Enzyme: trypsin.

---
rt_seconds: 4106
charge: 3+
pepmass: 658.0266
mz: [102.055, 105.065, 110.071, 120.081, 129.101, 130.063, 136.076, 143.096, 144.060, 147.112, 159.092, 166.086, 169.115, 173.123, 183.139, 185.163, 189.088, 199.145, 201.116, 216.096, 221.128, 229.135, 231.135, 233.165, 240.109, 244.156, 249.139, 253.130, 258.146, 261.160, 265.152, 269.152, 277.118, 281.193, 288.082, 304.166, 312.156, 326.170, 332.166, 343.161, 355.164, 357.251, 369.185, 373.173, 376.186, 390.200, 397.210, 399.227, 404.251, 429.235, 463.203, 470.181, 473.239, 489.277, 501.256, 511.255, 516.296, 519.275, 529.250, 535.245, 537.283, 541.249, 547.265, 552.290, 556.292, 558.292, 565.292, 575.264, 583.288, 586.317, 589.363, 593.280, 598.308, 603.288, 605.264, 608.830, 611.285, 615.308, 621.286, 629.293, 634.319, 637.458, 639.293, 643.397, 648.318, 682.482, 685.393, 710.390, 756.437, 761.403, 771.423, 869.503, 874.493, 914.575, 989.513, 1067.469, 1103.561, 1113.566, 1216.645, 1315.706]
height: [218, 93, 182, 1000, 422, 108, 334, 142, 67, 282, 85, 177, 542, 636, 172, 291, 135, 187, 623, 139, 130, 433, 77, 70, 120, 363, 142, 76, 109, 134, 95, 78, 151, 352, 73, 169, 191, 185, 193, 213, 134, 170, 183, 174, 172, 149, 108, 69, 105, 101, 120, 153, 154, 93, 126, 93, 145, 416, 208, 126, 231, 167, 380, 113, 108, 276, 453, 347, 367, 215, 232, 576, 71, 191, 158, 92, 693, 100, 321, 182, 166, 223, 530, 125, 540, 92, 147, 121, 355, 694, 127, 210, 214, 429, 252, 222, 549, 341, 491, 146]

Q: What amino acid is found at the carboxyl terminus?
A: That is lysine (K).

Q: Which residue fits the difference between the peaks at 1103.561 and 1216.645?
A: Here the gap is 113.084, a match for leucine or isoleucine (L/I) with its residue mass of 113.084.

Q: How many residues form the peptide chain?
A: Number of residues: 17.

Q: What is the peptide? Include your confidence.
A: {"APVEFLVLNDLLEDKEK": "99%"}

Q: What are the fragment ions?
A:
imm(F)	120.08
y6	761.40
y9	1103.56
y5	648.32
y10	1216.65
y1-H2O	129.10
y4	519.28
b7	756.44
y1	147.11
y8	989.51
imm(E)	102.06
y7	874.49
int. LND	343.16
b8	869.50
int. PVE	326.17
int. EDK	373.17
int. VEF	376.19
int. PVEF	473.24
int. EFL	390.20
int. PVEFLV	685.39
y11	1315.71
int. EDK-H2O	355.16
y9^2	552.29
y2-H2O	258.15
b4	397.21
y3	404.25
y7-NH3^2	429.24
y10^2	608.83